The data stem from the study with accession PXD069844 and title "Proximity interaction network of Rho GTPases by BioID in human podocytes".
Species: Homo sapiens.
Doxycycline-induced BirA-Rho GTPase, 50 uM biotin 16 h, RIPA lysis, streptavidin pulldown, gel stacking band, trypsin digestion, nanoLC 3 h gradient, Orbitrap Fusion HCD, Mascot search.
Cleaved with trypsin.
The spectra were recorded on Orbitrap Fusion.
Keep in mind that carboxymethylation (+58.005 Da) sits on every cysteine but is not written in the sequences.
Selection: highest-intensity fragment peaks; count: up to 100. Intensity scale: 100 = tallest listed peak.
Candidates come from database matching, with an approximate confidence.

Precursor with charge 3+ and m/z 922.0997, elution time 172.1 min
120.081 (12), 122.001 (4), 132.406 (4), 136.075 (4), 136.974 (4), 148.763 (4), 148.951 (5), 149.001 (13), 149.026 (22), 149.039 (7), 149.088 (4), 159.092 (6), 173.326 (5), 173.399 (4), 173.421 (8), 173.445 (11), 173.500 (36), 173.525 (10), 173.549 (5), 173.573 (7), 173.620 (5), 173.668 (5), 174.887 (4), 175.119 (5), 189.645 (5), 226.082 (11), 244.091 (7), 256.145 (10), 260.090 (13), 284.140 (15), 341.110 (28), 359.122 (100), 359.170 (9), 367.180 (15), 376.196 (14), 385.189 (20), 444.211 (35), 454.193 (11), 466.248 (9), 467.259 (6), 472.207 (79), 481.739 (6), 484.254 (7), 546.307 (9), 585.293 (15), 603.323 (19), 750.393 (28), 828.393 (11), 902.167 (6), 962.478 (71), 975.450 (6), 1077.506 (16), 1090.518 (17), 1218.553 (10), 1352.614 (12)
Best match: [Formyl]-ASGDLIPWTVSEQFQDPDFGGLSGGR - 35%
Explained peaks:
mz,ion
120.081,F immonium
159.092,W immonium
175.119,y(1)
226.082,b(3)-H2O
244.091,b(3)
256.145,int(PW-CO)
260.090,int(SGD)
284.140,int(PW)
341.110,b(4)-H2O
359.122,b(4)
359.170,y(4)-NH3
367.180,y(8)-NH3 2+
376.196,y(4)
385.189,int(PWT)
444.211,a(5)
454.193,b(5)-H2O
472.207,b(5)
481.739,y(10) 2+
546.307,y(6)
585.293,b(6)
603.323,y(7)
750.393,y(8)
962.478,y(10)
1077.506,y(11)
1090.518,y(20) 2+
1352.614,y(13)